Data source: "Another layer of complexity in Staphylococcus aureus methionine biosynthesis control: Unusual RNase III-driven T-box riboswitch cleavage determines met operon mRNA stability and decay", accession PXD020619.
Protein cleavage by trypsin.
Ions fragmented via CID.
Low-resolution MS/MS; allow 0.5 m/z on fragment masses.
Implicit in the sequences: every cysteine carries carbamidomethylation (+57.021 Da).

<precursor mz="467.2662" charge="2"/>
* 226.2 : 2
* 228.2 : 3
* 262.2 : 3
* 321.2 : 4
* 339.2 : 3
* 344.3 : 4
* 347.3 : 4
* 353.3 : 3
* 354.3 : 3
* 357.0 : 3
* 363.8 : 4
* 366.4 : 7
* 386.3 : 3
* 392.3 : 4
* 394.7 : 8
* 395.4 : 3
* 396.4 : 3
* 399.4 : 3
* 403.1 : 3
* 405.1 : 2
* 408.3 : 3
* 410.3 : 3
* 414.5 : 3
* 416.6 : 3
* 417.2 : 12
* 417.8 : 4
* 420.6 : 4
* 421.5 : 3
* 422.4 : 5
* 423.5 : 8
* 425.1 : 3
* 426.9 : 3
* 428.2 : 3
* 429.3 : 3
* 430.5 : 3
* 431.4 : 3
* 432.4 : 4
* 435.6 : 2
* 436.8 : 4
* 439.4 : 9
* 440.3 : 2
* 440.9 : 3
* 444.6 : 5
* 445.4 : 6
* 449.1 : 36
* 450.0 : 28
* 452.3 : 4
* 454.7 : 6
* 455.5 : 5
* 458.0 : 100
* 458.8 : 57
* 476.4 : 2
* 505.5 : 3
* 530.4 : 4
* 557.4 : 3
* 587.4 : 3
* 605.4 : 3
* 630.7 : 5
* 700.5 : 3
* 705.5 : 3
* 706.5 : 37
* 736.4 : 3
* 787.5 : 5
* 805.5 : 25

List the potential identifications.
{"KVTEEISK": "near certain"}

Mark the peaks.
* 228.2 = b2
* 347.3 = y3
* 458.0 = precursor-H2O++
* 476.4 = y4
* 605.4 = y5
* 700.5 = b6
* 706.5 = y6
* 805.5 = y7